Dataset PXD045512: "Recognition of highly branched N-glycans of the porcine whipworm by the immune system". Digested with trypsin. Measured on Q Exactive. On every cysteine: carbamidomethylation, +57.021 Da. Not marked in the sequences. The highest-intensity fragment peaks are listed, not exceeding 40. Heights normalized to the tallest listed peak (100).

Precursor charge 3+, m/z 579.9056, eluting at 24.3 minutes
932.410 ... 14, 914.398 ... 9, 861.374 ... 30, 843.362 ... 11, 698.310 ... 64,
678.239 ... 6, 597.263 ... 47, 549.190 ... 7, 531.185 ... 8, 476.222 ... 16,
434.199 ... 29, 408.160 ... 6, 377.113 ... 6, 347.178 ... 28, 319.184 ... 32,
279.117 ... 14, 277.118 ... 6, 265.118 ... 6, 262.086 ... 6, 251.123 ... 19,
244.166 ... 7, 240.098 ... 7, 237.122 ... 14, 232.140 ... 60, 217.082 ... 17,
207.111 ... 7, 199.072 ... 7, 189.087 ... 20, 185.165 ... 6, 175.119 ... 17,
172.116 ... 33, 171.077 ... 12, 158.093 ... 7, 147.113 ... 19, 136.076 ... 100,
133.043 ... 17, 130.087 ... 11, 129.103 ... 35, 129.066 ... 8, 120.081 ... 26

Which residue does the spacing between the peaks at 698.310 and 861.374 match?
The distance between the peaks is 163.064, which fits the residue mass of tyrosine (Y), 163.063.

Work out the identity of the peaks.
175.119 is y1 +R; 232.140 is y2 +G; 434.199 is y4 +SD; 597.263 is y5 +Y; 698.310 is y6 +T; 861.374 is y7 +Y; 932.410 is y8 +A; 217.082 is b2 +SE; 377.113 is b3 +C; 678.239 is b6 +TAE; 158.093 is y1-NH3; 843.362 is y7-H2O; 914.398 is y8-H2O; 199.072 is b2-H2O; 531.185 is b5-H2O; 189.087 is a2; 237.122 is int. YT-CO; 262.086 is int. CT; 265.118 is int. YT; 133.043 is Imm-C(cam); 136.076 is Imm-Y

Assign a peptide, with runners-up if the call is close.
#1 SECTAEQAYTYSDGR [0.99]

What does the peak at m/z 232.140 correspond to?
The annotation at m/z 232.140 is y2, which stands for the last 2 residues (GR), charge 1+.

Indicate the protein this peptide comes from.
Malic enzyme (M514_03287, A0A085NL52), residues 442 to 456 (shared; other genes: 1).